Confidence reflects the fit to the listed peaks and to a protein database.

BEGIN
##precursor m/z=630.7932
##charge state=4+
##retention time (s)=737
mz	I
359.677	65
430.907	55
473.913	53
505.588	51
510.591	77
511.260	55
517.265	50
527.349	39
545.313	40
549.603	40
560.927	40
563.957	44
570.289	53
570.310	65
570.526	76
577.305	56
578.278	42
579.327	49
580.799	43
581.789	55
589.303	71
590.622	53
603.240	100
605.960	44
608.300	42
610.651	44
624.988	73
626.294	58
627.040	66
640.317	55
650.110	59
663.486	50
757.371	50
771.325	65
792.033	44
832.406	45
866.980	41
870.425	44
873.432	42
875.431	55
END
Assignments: 589.303 = y5; 359.677 = y6(2+) +E; 580.799 = y9(2+) +QWK; 473.913 = y11(3+) +MK; 875.431 = y14(2+) +SDQ; 603.240 = b5; 771.325 = b7 +PA; 792.033 = b20(3+); 626.294 = prec-H2O(4+)
Likeliest peptide: (ac)-SDSRDPASDQMKQWKEQRASQ [high, 90%]
PTMs: acetylation on the N-terminus
Molecular formula: C102H162N34O39S
Theoretical neutral mass: 2519.1459 Da
Precursor error: -0.9 ppm
Bonds covered: 7 of 20
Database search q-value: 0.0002
Species: Mus musculus
Precursor neutral mass: 2519.144 Da
Order not fixed by the main ion series: S1-D5, P6-A7, S8-Q10, M11-K12, Q13-K15, Q17-S20

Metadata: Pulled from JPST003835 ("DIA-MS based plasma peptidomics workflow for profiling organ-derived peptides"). Taxon: Mus musculus. Conditions of this sample: material: kidney; extract: endogenous peptide extract. Protease digestion: not performed. Acquisition instrument: timsTOF HT.